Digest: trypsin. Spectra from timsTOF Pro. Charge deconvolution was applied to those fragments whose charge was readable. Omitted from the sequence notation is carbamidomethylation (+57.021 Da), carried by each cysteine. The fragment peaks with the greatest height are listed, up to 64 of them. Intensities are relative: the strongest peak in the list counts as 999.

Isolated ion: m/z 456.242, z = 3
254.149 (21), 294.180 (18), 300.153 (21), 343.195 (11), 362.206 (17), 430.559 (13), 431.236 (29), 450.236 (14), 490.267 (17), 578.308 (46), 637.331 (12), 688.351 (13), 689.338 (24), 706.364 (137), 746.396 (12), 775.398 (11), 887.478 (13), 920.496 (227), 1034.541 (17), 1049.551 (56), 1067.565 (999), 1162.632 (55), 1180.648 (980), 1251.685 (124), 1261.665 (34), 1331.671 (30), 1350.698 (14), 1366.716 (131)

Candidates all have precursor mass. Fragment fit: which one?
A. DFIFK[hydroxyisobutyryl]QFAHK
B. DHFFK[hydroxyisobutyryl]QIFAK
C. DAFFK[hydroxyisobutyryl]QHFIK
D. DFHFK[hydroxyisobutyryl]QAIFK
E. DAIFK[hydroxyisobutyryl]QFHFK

E, which is DAIFK[hydroxyisobutyryl]QFHFK.

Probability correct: 90%
Marked peaks: 294.18 -> y2 | 431.24 -> y3 | 578.31 -> y4 | 706.36 -> y5 | 920.50 -> y6 | 1067.57 -> y7 | 1180.65 -> y8 | 1251.69 -> y9 | 300.15 -> b3 | 689.34 -> y5-NH3 | 450.24 -> prec-H2O+++ | 1366.72 -> prec | 343.20 -> int. K[hydroxyisobutyryl]Q | 362.21 -> int. FK[hydroxyisobutyryl] | 490.27 -> int. FK[hydroxyisobutyryl]Q | 637.33 -> int. FK[hydroxyisobutyryl]QF